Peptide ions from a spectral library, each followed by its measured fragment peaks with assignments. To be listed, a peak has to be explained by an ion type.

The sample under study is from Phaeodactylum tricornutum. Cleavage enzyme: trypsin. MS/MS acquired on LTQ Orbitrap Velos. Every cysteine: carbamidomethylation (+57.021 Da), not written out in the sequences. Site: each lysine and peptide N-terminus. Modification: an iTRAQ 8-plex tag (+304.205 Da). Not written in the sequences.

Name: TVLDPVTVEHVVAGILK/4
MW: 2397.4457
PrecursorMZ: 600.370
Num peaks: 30
110.07 5 H immonium
169.13 4 internal PV-CO
197.13 4 internal PV
229.12 7 internal LD
282.70 32 y2++
305.21 7 whole tag
328.19 3 internal VLD
406.26 13 b1
451.32 100 y1
487.32 5 b2-H2O
505.33 28 b2
564.40 56 y2
570.87 3 y8++
618.41 11 b3
663.34 4 internal PVTVEH
677.49 3 y3
698.39 35 b10++
733.44 47 b4
735.45 15 y11++
747.93 46 b11++
784.99 4 y12++
797.46 28 b12++
805.54 10 y5
832.98 17 b13++
852.48 3 b14-H2O++
861.49 83 b14++
891.03 8 y14++
918.03 15 b15++
1003.68 5 y7
1258.72 6 b9
Conf.: 0.99

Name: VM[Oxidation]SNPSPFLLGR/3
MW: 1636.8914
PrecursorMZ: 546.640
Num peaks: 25
157.10 13 internal PS-CO
185.09 6 internal PS
202.08 4 internal SN
232.14 3 y2
305.21 4 whole tag
345.22 4 y3
349.12 3 internal M[Oxidation]SN
351.72 28 y6++
404.28 22 b1
443.76 13 y8++
458.31 6 y4
540.63 17 prec-H2O+++
540.97 21 prec-NH3+++
551.31 16 b2
605.38 5 y5
620.34 3 b3-H2O
638.35 6 b3
688.39 4 b4-CH4SO
702.43 100 y6
734.38 3 b4-H2O
752.39 46 b4
789.46 8 y7
868.50 5 y8-H2O
886.52 38 y8
936.48 7 b6
Conf.: 0.99

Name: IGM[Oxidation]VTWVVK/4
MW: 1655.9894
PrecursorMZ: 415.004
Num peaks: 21
159.09 39 W immonium
205.06 5 internal GM[Oxidation]
258.16 6 internal WV-CO
260.14 5 internal TW-CO
275.70 8 y2++
286.15 2 internal WV
288.13 6 internal TW
304.13 2 internal GM[Oxidation]V
305.21 15 whole tag
405.18 3 internal GM[Oxidation]VT
418.29 14 b1
451.32 100 y1
475.32 13 b2
550.38 43 y2
622.35 15 b3
649.45 9 y3
721.42 9 b4
804.46 11 b5-H2O
822.47 15 b5
835.53 3 y4
1008.55 5 b6
Conf.: 0.99